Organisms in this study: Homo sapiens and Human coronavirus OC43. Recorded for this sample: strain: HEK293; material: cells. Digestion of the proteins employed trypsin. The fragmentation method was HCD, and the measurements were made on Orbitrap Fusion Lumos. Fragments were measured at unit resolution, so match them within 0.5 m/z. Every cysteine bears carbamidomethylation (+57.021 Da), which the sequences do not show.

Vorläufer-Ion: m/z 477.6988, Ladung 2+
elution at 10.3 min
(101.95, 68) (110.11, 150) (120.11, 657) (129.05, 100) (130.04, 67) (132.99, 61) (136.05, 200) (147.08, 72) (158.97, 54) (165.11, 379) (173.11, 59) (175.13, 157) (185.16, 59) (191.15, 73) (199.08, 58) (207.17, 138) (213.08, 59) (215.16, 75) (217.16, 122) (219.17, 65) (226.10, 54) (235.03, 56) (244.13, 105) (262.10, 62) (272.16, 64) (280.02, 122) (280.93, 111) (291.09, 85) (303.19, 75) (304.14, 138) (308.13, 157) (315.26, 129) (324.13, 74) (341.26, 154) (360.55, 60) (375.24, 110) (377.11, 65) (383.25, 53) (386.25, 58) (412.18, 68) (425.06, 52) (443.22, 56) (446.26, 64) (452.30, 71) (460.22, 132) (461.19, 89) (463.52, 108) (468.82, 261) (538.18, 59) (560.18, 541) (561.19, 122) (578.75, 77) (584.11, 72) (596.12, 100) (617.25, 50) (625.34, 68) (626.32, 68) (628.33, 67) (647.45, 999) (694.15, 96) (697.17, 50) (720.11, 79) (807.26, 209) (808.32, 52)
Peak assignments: 175.13 [y1 +R], 303.19 [y2 +Q], 560.18 [y4 +PC], 647.45 [y5 +S], 807.26 [y6 +C], 308.13 [b2 +FC], 446.26 [y3-NH3], 315.26 [y5-H2O²⁺], 377.11 [b3-H2O], 280.02 [a2], 468.82 [p-H2O²⁺], 561.19 [y4+i], 808.32 [y6+i]
Best hit: FCSPCQR
Estimated confidence: 0.99
Not ruled out: none
Molecular formula: C38H59N13O12S2 | Taxon: Homo sapiens | Stretches of unproven order: P4-C5